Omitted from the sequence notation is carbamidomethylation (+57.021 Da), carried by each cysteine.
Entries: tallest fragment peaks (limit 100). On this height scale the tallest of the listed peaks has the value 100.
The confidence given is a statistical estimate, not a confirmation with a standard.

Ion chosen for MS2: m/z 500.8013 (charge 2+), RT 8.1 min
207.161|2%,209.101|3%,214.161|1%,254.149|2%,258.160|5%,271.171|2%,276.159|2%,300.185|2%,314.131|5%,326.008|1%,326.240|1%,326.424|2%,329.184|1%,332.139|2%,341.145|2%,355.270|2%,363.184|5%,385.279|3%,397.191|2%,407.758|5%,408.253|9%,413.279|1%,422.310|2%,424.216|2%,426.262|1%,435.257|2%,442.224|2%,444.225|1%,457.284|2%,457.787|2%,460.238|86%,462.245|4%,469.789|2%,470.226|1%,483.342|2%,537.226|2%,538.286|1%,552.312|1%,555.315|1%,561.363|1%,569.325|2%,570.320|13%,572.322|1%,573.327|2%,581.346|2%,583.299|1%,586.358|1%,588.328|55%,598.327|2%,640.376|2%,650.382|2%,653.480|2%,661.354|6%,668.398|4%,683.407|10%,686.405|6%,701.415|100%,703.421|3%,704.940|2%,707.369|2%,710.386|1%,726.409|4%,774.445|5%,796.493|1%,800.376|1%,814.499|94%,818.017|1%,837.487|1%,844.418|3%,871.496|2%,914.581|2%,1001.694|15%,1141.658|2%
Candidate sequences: {"SVILKPSEK": "very high"}
Monoisotopic mass: 999.5964 Da
Error: -8.4 ppm
Explained intensity: 74%
Backbone bonds with an ion: 7 of 8
Observed mass: 999.588 Da
Residues the ladder does not order: E8-K9
Fragment annotation: 276.159 y2 | 363.184 y3 | 460.238 y4 | 588.328 y5 | 701.415 y6 | 814.499 y7 | 407.758 y7++ | 457.284 y8++ | 300.185 b3 | 413.279 b4 | 442.224 y4-H2O | 570.320 y5-H2O | 683.407 y6-H2O | 796.493 y7-H2O | 837.487 b8-NH3 | 385.279 a4 | 314.131 int PSE | 326.240 int VIL | 355.270 int ILK

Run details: Digest: trypsin. Source instrument: timsTOF Pro.